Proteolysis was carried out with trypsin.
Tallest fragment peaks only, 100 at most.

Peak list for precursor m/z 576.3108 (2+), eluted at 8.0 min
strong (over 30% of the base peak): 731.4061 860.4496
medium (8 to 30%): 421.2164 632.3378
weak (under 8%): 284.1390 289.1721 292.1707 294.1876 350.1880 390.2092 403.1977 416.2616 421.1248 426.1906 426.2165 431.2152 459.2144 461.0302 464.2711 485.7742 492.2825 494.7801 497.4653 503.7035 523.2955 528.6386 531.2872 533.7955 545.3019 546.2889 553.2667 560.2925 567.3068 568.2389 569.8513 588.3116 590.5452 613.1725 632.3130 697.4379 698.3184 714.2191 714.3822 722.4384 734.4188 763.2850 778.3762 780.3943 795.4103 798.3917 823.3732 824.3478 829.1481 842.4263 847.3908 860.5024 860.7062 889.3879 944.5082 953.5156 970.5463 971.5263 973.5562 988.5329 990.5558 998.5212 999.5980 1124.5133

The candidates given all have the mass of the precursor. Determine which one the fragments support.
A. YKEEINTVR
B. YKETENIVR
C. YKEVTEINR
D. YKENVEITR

Result: C, YKEVTEINR. For the b and y ions, the match counts are 6 for A, 6 for B, 8 for C and 6 for D.

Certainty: confident
Peak identities: y4 = 531.29 | y5 +T = 632.34 | y6 +V = 731.41 | y7 +E = 860.45 | y8 +K = 988.53 | y8^2 = 494.78 | b2 +YK = 292.17 | b3 +E = 421.22 | y6-17 = 714.38 | y7-18 = 842.43 | y8-18 = 970.55 | y8-17 = 971.53 | y8-18^2 = 485.77 | b3-18 = 403.20 | p-18^2 = 567.31